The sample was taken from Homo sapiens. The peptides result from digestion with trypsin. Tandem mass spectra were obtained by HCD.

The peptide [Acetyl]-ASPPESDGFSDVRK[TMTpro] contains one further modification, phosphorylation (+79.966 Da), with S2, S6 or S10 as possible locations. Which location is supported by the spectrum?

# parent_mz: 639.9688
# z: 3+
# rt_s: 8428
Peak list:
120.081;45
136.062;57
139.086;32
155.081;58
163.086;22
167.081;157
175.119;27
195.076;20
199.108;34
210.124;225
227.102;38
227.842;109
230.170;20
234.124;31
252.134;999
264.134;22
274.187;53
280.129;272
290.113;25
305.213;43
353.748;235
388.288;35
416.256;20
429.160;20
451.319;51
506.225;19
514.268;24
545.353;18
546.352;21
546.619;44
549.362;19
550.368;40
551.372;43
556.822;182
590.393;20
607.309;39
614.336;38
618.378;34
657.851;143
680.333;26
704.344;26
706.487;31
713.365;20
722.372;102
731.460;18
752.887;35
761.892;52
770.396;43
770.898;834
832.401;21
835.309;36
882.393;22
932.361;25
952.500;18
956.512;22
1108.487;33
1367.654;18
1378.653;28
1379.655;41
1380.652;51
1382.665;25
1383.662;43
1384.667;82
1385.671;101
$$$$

The site that agrees with y9^2 at 657.851, y10^2 at 722.372 and y11^2 at 770.898 is S2 and not S6. Putting the modification on S2 matches y7^2 at 556.822, y9^2 at 657.851 and y11^2 at 770.898; putting it on S10 does not. Site: S2. Peptide: [Acetyl]-AS[Phospho]PPESDGFSDVRK[TMTpro].

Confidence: 0.99
Ion assignments: 451.32 y1, 706.49 y3, 353.75 y3^2, 556.82 y7^2, 614.34 y8^2, 657.85 y9^2, 722.37 y10^2, 770.90 y11^2, 514.27 y11^3, 546.62 y12^3, 590.39 y2-NH3, 713.37 y10-H2O^2, 761.89 y11-H2O^2, 280.13 b3-H3PO4, 506.23 b5-H3PO4, 607.31 p-H3PO4^3, 199.11 internal PE-CO, 227.10 internal PE, 429.16 internal PESD, 120.08 immonium F, 305.21 tag ion